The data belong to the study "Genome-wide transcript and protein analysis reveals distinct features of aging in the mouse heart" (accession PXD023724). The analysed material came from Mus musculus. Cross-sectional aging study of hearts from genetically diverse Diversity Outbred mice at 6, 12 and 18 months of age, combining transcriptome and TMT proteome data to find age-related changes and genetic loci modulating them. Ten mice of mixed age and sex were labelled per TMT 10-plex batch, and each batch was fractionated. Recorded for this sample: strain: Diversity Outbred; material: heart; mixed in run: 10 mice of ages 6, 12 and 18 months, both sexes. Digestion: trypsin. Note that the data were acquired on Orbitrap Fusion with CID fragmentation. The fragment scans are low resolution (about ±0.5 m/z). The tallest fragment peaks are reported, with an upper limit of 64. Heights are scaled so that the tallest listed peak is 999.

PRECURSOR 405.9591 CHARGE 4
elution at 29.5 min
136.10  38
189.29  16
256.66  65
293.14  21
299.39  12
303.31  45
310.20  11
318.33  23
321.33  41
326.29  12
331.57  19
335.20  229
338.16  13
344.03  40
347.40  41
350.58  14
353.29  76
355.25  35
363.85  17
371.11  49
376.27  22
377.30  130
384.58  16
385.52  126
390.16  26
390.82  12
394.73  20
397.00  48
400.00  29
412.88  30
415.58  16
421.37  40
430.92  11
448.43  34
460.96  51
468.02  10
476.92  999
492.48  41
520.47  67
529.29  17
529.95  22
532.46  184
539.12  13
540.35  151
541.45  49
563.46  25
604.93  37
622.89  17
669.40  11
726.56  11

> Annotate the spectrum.
412.88 is y6^2+, 448.43 is y7^2+, 476.92 is y8^2+, 377.30 is b1, 540.35 is b2, 335.20 is b3^2+, 532.46 is y9-H2O^2+, 136.10 is imm. Y

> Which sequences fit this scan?
(+229.16)-M(+15.99)YEGAYHVLHR
Probability correct: 0.90
Close rivals: nothing close

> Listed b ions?
b1, b2 and b3.

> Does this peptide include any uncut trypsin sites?
None.